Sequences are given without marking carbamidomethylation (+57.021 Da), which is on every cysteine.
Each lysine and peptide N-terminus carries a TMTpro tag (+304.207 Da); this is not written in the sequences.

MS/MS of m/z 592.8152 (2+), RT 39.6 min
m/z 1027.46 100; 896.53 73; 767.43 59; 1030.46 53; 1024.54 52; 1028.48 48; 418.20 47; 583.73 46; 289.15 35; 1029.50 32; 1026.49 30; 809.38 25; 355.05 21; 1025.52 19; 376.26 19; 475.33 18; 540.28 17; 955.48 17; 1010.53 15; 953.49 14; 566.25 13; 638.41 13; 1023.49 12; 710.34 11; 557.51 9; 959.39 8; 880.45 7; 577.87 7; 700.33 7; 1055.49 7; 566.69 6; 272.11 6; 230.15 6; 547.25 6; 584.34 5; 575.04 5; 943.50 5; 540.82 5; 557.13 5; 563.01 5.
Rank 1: AVYEEGGR
How sure: very high
Modifications: only the fixed ones | Error: +0.0 ppm | Explained intensity: 44% | Source protein: Fe-S oxidoreductase (KY5_2719c, A0A291Q8C2) | Neutral mass: 1183.616 Da
Interpreted peaks: y3-NH3 (272.11); y3 (289.15); b1 (376.26); y4 (418.20); b2 (475.33); y5 (547.25); precursor-H2O++ (583.73); b3 (638.41); y6 (710.34); b4 (767.43); y7 (809.38); b5 (896.53); b6 (953.49); b7 (1010.53)

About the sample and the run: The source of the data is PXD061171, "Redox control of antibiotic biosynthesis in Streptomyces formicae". The biological source of the sample is Streptomyces formicae. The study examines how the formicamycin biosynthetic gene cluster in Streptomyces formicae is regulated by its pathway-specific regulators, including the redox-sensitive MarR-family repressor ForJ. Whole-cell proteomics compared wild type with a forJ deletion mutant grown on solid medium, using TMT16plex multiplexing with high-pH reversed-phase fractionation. Experimental condition: material: whole-cell biomass; medium: SFM agar; time: 5 days growth. Protein cleavage by trypsin. MS2 spectra: CID, acquired on Orbitrap Eclipse. The fragment scans are low resolution (about ±0.5 m/z).